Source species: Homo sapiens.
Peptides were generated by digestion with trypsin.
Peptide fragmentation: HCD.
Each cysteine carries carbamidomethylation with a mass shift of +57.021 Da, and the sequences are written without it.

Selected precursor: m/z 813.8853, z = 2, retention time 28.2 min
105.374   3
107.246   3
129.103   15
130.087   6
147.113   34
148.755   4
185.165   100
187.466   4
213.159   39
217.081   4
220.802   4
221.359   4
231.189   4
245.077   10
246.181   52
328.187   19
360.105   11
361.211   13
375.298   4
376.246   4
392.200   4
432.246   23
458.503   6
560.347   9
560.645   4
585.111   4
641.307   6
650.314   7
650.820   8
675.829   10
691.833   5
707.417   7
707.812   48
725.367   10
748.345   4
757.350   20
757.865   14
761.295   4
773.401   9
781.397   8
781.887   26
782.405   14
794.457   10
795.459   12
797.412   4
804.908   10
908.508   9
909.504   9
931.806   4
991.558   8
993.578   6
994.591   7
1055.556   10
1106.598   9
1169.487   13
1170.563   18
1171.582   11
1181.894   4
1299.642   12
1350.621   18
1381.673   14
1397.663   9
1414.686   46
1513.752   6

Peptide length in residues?
It has 14 residues.

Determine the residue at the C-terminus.
Lysine, symbol K.

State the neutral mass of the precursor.
1625.756 Da [(m/z − 1.00728) × 2].

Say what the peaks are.
y1 +K 147.11, y2 +V 246.18, y3 +D 361.21, y4 +A 432.25, y5 +K 560.35, y6 +F 707.42, y10 1170.56, y12++ +DE 707.81, y13++ +V 757.35, b2 +LV 213.16, b3 +D 328.19, y1-H2O 129.10, y1-NH3 130.09, y12-CH4SO 1350.62, y13-H2O++ 748.35, a2 185.17, precursor-CH4SO++ 781.89, int. DE-CO 217.08, int. DE 245.08, int. DED 360.11

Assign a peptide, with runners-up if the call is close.
LVDEDM[+15.9949]NSFKADVK
Confidence: 0.99

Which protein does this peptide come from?
Inter-alpha-trypsin inhibitor heavy chain H3 (ITIH3, Q06033), residues 507 to 520.

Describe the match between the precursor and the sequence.
Calculated m/z: 813.8876; error: -2.9 ppm.

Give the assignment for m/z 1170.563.
Identity of m/z 1170.563: y10 - the last 10 residues (DMNSFKADVK), charge 1+.